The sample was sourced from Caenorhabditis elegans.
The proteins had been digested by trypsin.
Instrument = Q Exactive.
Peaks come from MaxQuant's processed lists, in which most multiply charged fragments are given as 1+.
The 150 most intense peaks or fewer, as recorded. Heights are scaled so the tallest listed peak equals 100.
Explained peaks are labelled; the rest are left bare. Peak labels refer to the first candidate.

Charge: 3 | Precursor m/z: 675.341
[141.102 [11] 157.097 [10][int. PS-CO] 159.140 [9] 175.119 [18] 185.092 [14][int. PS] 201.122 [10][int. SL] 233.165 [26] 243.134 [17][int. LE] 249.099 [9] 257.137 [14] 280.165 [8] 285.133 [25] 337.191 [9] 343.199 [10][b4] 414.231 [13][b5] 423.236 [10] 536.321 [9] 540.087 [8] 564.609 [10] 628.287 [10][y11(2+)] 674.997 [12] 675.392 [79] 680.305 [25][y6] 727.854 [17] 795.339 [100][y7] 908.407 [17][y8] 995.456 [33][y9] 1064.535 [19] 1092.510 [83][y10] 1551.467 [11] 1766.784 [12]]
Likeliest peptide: AASLALLEYPSLN[Deamidated]STTDEK, fairly high, 90%
Modified residues: deamidation on N13 | Calculated monoisotopic mass: 2022.9997 Da | Matched intensity: 52% | Backbone bonds with an ion: 8 of 18 | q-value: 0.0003 | Protein match: Lipoamide acyltransferase component of branched-chain alpha-keto acid dehydrogenase complex, mitochondrial (dbt-1, Q23571) | Protein positions: 280-298 | Taxon: Caenorhabditis elegans | Observed mass: 2023.001 Da | Residues whose order the peaks leave open: A1-L4, L6-E8, S14-K19